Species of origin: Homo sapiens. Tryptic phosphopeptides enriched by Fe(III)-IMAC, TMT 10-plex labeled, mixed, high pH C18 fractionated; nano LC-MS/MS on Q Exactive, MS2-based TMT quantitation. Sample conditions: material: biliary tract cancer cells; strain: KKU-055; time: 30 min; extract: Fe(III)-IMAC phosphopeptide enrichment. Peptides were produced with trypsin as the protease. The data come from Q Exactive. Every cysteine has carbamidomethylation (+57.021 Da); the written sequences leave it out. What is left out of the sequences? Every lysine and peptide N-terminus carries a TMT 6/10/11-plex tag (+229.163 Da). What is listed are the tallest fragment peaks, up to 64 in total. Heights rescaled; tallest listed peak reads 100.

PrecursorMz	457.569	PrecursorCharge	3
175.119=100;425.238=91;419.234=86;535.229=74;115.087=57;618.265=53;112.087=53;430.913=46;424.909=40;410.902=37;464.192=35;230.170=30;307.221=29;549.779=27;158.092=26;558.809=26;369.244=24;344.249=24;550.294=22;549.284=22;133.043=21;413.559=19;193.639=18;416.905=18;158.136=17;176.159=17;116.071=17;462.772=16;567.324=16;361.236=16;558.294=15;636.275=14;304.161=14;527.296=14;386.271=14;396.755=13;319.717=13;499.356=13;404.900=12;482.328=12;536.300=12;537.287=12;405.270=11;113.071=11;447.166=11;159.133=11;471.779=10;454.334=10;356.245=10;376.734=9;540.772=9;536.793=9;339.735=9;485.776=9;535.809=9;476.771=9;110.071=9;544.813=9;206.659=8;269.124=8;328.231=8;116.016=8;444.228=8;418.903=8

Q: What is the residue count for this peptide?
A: Length: 8 residues.

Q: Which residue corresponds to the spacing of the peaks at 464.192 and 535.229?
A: The observed gap, 71.037, agrees with the residue mass of alanine (A), 71.037.

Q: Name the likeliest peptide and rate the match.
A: RLRT(ph)ACER
Match probability: 0.99
Not ruled out: none found

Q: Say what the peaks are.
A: 175.12 [y1 +R]; 304.16 [y2 +E]; 464.19 [y3 +C]; 535.23 [y4 +A]; 386.27 [b1 +R]; 193.64 [b1²⁺]; 499.36 [b2 +L]; 328.23 [b3²⁺ +R]; 158.09 [y1-NH3]; 447.17 [y3-NH3]; 618.27 [y5-H3PO4]; 444.23 [y7-H3PO4²⁺]; 482.33 [b2-NH3]; 319.72 [b3-NH3²⁺]; 405.27 [b5-H3PO4²⁺]; 424.91 [precursor-H3PO4³⁺]; 112.09 [imm R-NH3]; 133.04 [imm C(cam)]; 230.17 [tag ion]

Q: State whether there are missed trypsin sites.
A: The chain stayed uncut after R1 and R3, which makes 2.

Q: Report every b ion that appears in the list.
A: b1, b2 and b3.

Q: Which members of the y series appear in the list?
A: y1, y2, y3 and y4.